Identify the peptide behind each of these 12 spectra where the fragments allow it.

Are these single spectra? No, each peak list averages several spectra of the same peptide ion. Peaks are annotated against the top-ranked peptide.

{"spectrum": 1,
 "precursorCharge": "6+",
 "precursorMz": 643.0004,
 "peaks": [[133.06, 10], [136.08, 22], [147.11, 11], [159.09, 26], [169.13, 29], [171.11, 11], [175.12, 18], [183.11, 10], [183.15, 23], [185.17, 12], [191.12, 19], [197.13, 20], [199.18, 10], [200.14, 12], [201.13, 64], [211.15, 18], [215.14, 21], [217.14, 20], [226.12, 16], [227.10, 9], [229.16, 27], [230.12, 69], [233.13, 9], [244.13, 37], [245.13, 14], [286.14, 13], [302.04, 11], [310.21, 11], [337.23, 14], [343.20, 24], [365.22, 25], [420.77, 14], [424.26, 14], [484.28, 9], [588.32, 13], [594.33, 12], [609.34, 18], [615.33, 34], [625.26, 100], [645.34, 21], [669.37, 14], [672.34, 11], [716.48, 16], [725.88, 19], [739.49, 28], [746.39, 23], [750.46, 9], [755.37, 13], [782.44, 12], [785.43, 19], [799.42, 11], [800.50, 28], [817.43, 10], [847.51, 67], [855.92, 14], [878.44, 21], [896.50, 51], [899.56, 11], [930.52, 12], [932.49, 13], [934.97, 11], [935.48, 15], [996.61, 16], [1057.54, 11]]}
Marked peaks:
  147.11 y1 +K
  588.32 y6
  645.34 y7 +G
  746.39 y8 +T
  817.43 y9 +A
  930.52 y10 +L
  1057.54 y20++
  229.16 y2-NH3
  286.14 y6-NH3++
  799.42 y9-H2O
  201.13 a2
  159.09 imm. W
Proposed peptide: DLIGWIDQPSVELSN[Deamidated]ALMHHPDINLILATGGPGMVK - 35%; alternatively DLIGWIDQPSVELSNALMHHPDIN[Deamidated]LILATGGPGMVK - 20%

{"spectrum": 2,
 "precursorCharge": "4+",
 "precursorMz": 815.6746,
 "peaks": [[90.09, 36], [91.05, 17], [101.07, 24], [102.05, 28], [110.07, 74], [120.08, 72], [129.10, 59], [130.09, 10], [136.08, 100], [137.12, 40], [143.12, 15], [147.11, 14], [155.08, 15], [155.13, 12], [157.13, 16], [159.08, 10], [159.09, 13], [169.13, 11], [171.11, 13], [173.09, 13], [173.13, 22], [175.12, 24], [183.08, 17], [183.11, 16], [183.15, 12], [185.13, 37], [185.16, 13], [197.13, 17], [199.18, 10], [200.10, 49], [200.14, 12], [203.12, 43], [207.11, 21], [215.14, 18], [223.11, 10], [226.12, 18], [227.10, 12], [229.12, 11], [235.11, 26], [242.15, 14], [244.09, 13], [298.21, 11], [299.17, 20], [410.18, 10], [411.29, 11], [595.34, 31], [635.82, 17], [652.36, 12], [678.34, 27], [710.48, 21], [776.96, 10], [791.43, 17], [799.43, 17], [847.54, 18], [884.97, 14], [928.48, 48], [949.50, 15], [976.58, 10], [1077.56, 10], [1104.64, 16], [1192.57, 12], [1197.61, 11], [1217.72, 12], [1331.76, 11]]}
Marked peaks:
  175.12 y1 +R
  678.34 y6
  791.43 y7 +L
  949.50 y9 +SA
  1077.56 y10 +Q
  1192.57 y11 +N[Deamidated]
  200.10 b2 +AQ
  299.17 b3 +V
  183.08 b2-NH3
  101.07 imm. Q
  102.05 imm. E
Proposed peptide: AQVINTNSLSLITQNNIN[Deamidated]KN[Deamidated]QSALSSSIER - 15%; alternatively AQVINTNSLSLITQNN[Deamidated]INKN[Deamidated]QSALSSSIER - 15%; alternatively AQVINTN[Deamidated]SLSLITQNNINKN[Deamidated]QSALSSSIER - 15%; alternatively AQVIN[Deamidated]TNSLSLITQNNINKN[Deamidated]QSALSSSIER - 15%

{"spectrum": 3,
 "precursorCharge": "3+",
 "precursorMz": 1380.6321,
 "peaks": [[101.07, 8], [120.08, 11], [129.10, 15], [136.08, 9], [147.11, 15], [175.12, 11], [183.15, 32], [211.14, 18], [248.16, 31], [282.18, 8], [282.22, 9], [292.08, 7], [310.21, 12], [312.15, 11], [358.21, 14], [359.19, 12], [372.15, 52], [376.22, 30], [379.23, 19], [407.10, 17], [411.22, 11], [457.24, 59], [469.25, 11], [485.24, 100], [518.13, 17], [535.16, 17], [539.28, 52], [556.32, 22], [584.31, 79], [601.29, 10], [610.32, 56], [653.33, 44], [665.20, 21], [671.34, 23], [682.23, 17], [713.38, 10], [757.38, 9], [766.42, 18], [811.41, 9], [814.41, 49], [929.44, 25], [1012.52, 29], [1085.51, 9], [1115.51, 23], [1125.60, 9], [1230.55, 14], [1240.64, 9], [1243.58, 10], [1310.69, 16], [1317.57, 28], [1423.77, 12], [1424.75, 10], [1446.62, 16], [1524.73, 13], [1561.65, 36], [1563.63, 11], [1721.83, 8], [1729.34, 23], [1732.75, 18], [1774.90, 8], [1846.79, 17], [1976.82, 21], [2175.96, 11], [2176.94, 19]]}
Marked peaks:
  147.11 y1 +K
  469.25 y4 +GHQ
  713.38 y6 +LM
  1012.52 y9 +GLE
  1125.60 y10 +I
  1310.69 y12 +AN
  1423.77 y13 +L
  1524.73 y29++
  292.08 b2 +C[Carbamidomethyl]M
  407.10 b3 +D
  535.16 b4 +Q
  682.23 b5 +F
  129.10 y1-H2O
  518.13 b4-NH3
  665.20 b5-NH3
  101.07 imm. Q
  120.08 imm. F
  136.08 imm. Y
Proposed peptide: C[Carbamidomethyl]MDQFPVDVYQGGAGTSVN[Deamidated]MNTN[Deamidated]EVLANIGLELMGHQK - 25%; alternatively C[Carbamidomethyl]MDQFPVDVYQGGAGTSVNMN[Deamidated]TN[Deamidated]EVLANIGLELMGHQK - 25%; alternatively C[Carbamidomethyl]MDQFPVDVYQGGAGTSVN[Deamidated]MN[Deamidated]TNEVLANIGLELMGHQK - 25%; alternatively C[Carbamidomethyl]MDQFPVDVYQGGAGTSVNMNTN[Deamidated]EVLAN[Deamidated]IGLELMGHQK - 5%

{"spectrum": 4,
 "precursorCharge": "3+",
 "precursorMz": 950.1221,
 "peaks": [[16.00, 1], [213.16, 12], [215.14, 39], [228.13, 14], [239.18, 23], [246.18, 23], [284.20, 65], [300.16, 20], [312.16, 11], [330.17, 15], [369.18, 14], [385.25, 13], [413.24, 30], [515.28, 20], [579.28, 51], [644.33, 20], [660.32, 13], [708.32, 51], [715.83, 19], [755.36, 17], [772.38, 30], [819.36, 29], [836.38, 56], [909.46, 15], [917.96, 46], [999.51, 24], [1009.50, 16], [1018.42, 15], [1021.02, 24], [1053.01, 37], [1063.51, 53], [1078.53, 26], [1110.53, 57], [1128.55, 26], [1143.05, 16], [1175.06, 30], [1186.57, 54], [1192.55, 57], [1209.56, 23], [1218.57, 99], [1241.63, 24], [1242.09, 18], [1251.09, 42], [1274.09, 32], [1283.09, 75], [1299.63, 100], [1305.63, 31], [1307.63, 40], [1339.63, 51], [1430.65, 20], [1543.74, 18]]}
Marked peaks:
  246.18 y2 +VK
  579.28 y5 +GM[Oxidation]E
  708.32 y6 +E
  836.38 y7 +Q
  1063.51 y9 +NL
  1192.55 y10 +E
  1305.63 y11 +L
  909.46 y15++
  1009.50 y17++ +AE
  1053.01 y18++ +S
  1110.53 y19++ +N[Deamidated]
  1175.06 y20++ +E
  1218.57 y21++ +S
  1283.09 y22++ +E
  1339.63 y23++ +I
  284.20 b3 +AVI
  413.24 b4 +E
  1430.65 b13
  715.83 b13++
  1543.74 b14 +L
  515.28 y5-CH4SO
  644.33 y6-CH4SO
  772.38 y7-CH4SO
  819.36 y7-NH3
  999.51 y9-CH4SO
  1128.55 y10-CH4SO
  1241.63 y11-CH4SO
  1021.02 y18-CH4SO++
  1078.53 y19-CH4SO++
  1143.05 y20-CH4SO++
  1186.57 y21-CH4SO++
  1209.56 y21-H2O++
  1251.09 y22-CH4SO++
  1274.09 y22-H2O++
  1307.63 y23-CH4SO++
  385.25 a4
  213.16 internal VI
  228.13 internal NL
  312.16 internal IES-H2O
  330.17 internal IES
Proposed peptide: AVIESEN[Deamidated]SAERDQLLENLQEGM[Oxidation]EVK - 99%
Mods: deamidation on N7 and oxidation on M22
Order not shown by the fragments: A1-V2, A9-E10, R11-Q13, N17-L18, G21-E23, V24-K25

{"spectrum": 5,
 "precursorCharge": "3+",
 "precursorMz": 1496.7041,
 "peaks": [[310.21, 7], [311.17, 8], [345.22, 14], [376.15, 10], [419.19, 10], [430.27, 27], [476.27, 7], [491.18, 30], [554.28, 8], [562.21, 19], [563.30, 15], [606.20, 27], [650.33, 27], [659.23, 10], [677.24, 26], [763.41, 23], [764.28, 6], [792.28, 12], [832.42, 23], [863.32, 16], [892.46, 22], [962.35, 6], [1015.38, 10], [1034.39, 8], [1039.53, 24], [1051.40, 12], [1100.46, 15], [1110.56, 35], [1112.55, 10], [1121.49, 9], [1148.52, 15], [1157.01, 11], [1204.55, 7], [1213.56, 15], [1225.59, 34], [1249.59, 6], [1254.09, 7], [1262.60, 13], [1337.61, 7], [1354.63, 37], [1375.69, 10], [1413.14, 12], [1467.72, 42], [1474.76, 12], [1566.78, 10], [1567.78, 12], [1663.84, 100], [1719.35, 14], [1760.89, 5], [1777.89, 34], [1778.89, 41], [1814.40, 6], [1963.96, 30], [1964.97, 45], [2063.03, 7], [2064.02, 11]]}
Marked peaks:
  345.22 y3 +GIR
  476.27 y4 +M
  563.30 y5 +S
  650.33 y6 +S
  763.41 y7 +L
  892.46 y8 +E
  1039.53 y9 +F
  1110.56 y10 +A
  1225.59 y11 +D
  1354.63 y12 +E
  1467.72 y13 +L
  1566.78 y14 +V
  1663.84 y15 +P
  832.42 y15++
  1777.89 y16 +N
  1963.96 y17 +W
  2063.03 y18 +V
  1719.35 y32++
  562.21 b5
  677.24 b6 +D
  863.32 b7 +W
  1051.40 b9 +ST
  1100.46 b21++
  1157.01 b22++ +I
  1213.56 b23++ +L
  1413.14 b26++ +VWN
  1337.61 y12-NH3
  659.23 b6-H2O
  1204.55 b23-H2O++
  1254.09 b24-H2O++
  310.21 internal PVL
  311.17 internal NPV
  376.15 internal PDY
  419.19 internal LSSM
  491.18 internal PDYD
  554.28 internal PVLED
  606.20 internal PDYDD
  792.28 internal PDYDDW
  1567.78 y14 iso1
  1778.89 y16 iso1
  1964.97 y17 iso1
  2064.02 y18 iso1
Proposed peptide: APDYDDWSTPSELGHAGLN[Deamidated]GDILVWNPVLEDAFELSSMGIR - 95%
Mods: deamidation on N19
Order not shown by the fragments: A1-D5, S8-T9, P10-D21, G39-R41

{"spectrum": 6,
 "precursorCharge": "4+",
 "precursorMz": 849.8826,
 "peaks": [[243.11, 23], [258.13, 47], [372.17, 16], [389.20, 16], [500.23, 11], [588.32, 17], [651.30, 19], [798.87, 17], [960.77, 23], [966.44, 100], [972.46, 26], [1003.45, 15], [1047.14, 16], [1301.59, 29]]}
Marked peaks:
  588.32 y6
  1301.59 y14
  651.30 y14++
  972.46 y20++
  966.44 y29+++
  1047.14 y31+++ +NQ
  258.13 b2 +AW
  372.17 b3 +N
  500.23 b4 +Q
  243.11 internal NQ
Proposed peptide: AWNQPGNNGQDRDPWGSSKPGGNSEGN[Deamidated]GNKGGR - 55%

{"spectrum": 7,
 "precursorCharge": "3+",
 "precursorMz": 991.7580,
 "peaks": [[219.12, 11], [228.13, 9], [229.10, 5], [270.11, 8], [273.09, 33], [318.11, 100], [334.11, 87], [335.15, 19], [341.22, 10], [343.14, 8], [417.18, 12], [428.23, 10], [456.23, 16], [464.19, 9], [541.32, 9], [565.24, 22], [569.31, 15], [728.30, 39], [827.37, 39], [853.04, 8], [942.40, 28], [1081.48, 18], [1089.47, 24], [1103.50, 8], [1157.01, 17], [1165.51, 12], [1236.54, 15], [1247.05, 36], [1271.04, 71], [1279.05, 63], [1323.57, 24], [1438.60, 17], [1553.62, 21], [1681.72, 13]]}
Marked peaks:
  335.15 y2 +C[Carbamidomethyl]R
  464.19 y3 +E
  565.24 y4 +T
  728.30 y5 +Y
  827.37 y6 +V
  942.40 y7 +D
  1089.47 y8 +F
  1236.54 y9 +F
  1323.57 y10 +S
  1438.60 y11 +N[Deamidated]
  1553.62 y12 +D
  1681.72 y13 +K
  1157.01 y19++
  1279.05 y21++ +PM[Oxidation]
  318.11 b3 +DAM
  417.18 b4 +V
  1247.05 y21-CH4SO++
  228.13 internal GGL
  341.22 internal GGLL
Proposed peptide: DAMVPM[Oxidation]GGLLC[Carbamidomethyl]MKDN[Deamidated]SFFDVYTEC[Carbamidomethyl]R - 90%; alternatively DAM[Oxidation]VPMGGLLC[Carbamidomethyl]MKDN[Deamidated]SFFDVYTEC[Carbamidomethyl]R - 5%
Mods: oxidation on M6, carbamidomethylation on C11, deamidation on N15 and carbamidomethylation on C24
Order not shown by the fragments: D1-M3, P5-M6, G7-M12, C24-R25

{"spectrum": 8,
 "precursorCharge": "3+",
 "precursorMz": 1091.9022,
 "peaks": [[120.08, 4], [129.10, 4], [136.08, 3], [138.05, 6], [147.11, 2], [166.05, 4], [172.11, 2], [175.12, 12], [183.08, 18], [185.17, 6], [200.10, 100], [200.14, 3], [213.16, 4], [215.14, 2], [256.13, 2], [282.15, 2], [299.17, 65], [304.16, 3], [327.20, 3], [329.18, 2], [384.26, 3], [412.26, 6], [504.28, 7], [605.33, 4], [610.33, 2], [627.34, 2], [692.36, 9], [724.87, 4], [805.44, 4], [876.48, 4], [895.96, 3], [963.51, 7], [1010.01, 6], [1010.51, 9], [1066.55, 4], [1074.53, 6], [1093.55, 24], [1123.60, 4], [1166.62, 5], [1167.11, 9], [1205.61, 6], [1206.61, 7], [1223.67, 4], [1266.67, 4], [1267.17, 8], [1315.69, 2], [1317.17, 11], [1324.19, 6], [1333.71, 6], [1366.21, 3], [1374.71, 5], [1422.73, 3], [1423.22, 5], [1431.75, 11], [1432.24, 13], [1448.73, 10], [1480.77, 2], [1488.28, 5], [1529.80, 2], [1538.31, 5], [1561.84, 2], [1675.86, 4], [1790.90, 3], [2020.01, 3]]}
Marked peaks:
  175.12 y1 +R
  304.16 y2 +E
  504.28 y4 +SI
  605.33 y5 +T
  692.36 y6 +S
  805.44 y7 +L
  876.48 y8 +A
  963.51 y9 +S
  1205.61 y11 +NQ
  1333.71 y12 +K
  1448.73 y13 +N[Deamidated]
  724.87 y13++
  1561.84 y14 +I
  1675.86 y15 +N
  1790.90 y16 +N[Deamidated]
  895.96 y16++
  2020.01 y18 +TQ
  1010.51 y18++
  1123.60 y20++ +LI
  1167.11 y21++ +S
  1223.67 y22++ +L
  1267.17 y23++ +S
  1324.19 y24++ +N
  1374.71 y25++ +T
  1431.75 y26++ +N
  1488.28 y27++ +I
  200.10 b2 +AQ
  299.17 b3 +V
  412.26 b4 +I
  627.34 b6 +NT
  1074.53 y10-NH3
  1315.69 y12-H2O
  1366.21 y25-NH3++
  1422.73 y26-H2O++
  1423.22 y26-NH3++
  183.08 b2-NH3
  282.15 b3-NH3
  610.33 b6-NH3
  172.11 a2
  384.26 a4
  185.17 internal VI-CO
  213.16 internal VI
  215.14 internal IT
  327.20 internal VIN
  329.18 internal INT
  1206.61 y11 iso1
  1432.24 y26++ iso1
Proposed peptide: AQVINTNSLSLITQN[Deamidated]NIN[Deamidated]KNQSALSTSIER - 75%; alternatively AQVINTNSLSLITQNN[Deamidated]IN[Deamidated]KNQSALSTSIER - 15%

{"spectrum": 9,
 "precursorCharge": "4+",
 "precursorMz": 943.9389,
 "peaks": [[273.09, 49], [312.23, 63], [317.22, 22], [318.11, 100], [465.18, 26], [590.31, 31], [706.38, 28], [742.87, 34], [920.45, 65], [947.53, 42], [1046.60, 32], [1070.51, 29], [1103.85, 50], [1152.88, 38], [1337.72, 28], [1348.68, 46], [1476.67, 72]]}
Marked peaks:
  317.22 y3 +GLK
  706.38 y6 +FNQ
  947.53 y8 +QI
  1046.60 y9 +V
  1337.72 y12 +PGH
  920.45 y16++
  318.11 b3 +DAM
  465.18 b4 +F
Proposed peptide: DAMFTTSSENREYC[Carbamidomethyl]IKPMNC[Carbamidomethyl]PGHVQIFNQGLK - 90%
Mods: carbamidomethylation on C14 and carbamidomethylation on C20
Order not shown by the fragments: D1-M3, T5-K16, P17-C20, P21-H23, Q25-I26, F27-Q29, G30-K32

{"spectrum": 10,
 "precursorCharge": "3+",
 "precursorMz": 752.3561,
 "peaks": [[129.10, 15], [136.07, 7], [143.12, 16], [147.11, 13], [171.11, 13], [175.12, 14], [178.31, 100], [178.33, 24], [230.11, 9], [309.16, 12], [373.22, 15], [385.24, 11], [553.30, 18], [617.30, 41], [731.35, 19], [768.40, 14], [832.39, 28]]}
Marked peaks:
  175.12 y1 +R
  373.22 y3 +PT
  617.30 y5 +PM[Oxidation]
  309.16 y5++
  731.35 y6 +N
  832.39 y7 +T
  171.11 b2 +AV
  385.24 b4 +IT
  553.30 y5-CH4SO
  768.40 y7-CH4SO
  143.12 a2
  230.11 internal TQ
Proposed peptide: AVITATQMMESM[Oxidation]ITNPM[Oxidation]PTR - 35%; alternatively AVITATQMM[Oxidation]ESMITNPM[Oxidation]PTR - 25%; alternatively AVITATQM[Oxidation]MESMITNPM[Oxidation]PTR - 25%

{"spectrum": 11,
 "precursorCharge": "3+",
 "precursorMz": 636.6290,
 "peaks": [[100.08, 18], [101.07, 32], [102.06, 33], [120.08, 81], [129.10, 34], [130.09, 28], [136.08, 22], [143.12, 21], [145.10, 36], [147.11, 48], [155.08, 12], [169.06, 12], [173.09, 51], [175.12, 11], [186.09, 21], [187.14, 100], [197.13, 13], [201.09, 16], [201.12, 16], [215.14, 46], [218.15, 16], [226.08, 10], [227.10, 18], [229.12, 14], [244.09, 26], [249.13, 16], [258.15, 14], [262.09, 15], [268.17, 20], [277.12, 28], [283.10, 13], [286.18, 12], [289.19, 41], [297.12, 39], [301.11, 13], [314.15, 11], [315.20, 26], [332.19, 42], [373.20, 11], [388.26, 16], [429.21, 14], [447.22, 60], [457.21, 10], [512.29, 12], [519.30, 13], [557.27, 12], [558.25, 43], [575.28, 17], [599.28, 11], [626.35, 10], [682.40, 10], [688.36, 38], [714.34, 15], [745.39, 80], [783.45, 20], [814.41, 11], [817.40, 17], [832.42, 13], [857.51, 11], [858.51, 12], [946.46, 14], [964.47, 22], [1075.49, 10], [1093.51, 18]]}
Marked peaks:
  147.11 y1 +K
  218.15 y2 +A
  289.19 y3 +A
  145.10 y3++
  388.26 y4 +V
  519.30 y5 +M
  745.39 y7 +PE
  373.20 y7++
  832.42 y8 +S
  946.46 y9 +N
  1093.51 y10 +M[Oxidation]
  173.09 b2 +AT
  286.18 b3 +I
  129.10 y1-H2O
  130.09 y1-NH3
  201.12 y2-NH3
  814.41 y8-H2O
  1075.49 y10-H2O
  155.08 b2-H2O
  268.17 b3-H2O
  457.21 internal PEMV
  599.28 internal PEMVAA
  102.06 imm. E
Proposed peptide: ATIDGLEN[Deamidated]M[Oxidation]NSPEMVAAK - 95%
Mods: deamidation on N8 and oxidation on M9
Order not shown by the fragments: A1-T2, D4-N8, P12-E13

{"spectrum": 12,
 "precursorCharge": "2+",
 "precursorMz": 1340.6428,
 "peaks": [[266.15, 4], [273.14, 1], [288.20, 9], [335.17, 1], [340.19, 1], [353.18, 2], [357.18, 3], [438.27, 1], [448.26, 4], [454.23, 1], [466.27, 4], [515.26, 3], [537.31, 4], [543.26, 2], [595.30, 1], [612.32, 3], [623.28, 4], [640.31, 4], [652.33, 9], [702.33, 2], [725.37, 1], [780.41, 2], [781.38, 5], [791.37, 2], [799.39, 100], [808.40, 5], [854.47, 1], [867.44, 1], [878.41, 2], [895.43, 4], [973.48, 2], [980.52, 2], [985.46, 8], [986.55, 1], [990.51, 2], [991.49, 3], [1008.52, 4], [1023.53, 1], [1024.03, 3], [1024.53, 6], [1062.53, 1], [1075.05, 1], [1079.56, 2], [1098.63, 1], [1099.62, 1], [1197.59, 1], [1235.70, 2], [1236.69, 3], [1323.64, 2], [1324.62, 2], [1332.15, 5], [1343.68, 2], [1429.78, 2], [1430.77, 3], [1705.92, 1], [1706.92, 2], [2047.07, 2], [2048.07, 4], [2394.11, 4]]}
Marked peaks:
  288.20 y2 +LR
  986.55 y8
  1099.62 y9 +L
  1236.69 y10 +H
  1430.77 y12 +GH
  1706.92 y14 +YI
  2047.07 y17 +PQD
  1024.03 y17++
  854.47 y7-NH3
  1332.15 parent-NH3++
  1024.53 y17++ iso1
  2048.07 y17 iso1
Proposed peptide: ASENMTPQDYIGHHLN[Deamidated]NLQLDLR - 60%; alternatively ASENMTPQDYIGHHLNN[Deamidated]LQLDLR - 25%; alternatively ASEN[Deamidated]MTPQDYIGHHLNNLQLDLR - 5%

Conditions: Organism: Escherichia coli. MS/MS fragmentation: HCD.